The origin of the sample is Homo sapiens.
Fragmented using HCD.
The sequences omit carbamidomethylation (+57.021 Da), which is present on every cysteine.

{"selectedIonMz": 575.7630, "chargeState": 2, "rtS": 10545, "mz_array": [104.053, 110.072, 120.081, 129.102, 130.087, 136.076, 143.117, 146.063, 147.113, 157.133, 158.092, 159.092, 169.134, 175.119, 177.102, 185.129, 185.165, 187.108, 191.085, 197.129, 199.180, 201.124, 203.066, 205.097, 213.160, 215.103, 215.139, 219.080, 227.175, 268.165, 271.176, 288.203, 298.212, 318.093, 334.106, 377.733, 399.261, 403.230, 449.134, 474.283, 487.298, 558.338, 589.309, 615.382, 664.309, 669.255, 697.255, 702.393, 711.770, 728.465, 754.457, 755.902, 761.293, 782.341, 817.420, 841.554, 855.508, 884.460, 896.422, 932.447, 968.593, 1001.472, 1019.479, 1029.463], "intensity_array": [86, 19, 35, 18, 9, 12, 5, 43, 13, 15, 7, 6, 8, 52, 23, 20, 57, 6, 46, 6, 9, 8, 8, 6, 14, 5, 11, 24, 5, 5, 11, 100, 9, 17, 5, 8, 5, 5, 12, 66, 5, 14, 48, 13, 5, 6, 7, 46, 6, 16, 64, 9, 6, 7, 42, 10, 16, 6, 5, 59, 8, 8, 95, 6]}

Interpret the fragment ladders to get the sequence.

At charge 2+, a precursor m/z of 575.7630 gives a neutral mass of 1149.511 Da.

y ladder (C-terminus first), start = water + proton (19.018):
y1 175.119: +156.101 = R
y2 288.203: +113.084 = L/I
y3 474.283: +186.080 = W
y4 589.309: +115.026 = D
y5 702.393: +113.084 = L/I
y6 817.420: +115.027 = D
y7 932.447: +115.027 = D
y8 1019.479: +87.032 = S
Delta mass, final y ion to intact peptide (MH+): 131.04 = M

b series | from N-terminus | start H+ (1.007):
b2 219.080: +218.073 = a gap consistent with A + M(+15.99), or M + S
b3 334.106: +115.026 = D
b4 449.134: +115.028 = D

The matched sequence, MSDDIDWLR, has a theoretical mass of 1149.512 Da. The steps do not tell L from I, so the letters chosen there are not shown by the ladders.

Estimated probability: 0.99
Ion assignments: 175.119 [y1]; 288.203 [y2]; 474.283 [y3]; 589.309 [y4]; 702.393 [y5]; 817.420 [y6]; 932.447 [y7]; 1019.479 [y8]; 219.080 [b2]; 334.106 [b3]; 449.134 [b4]; 158.092 [y1-NH3]; 271.176 [y2-NH3]; 1001.472 [y8-H2O]; 191.085 [a2]; 203.066 [internal SD]; 318.093 [internal SDD]; 104.053 [imm. M]; 159.092 [imm. W]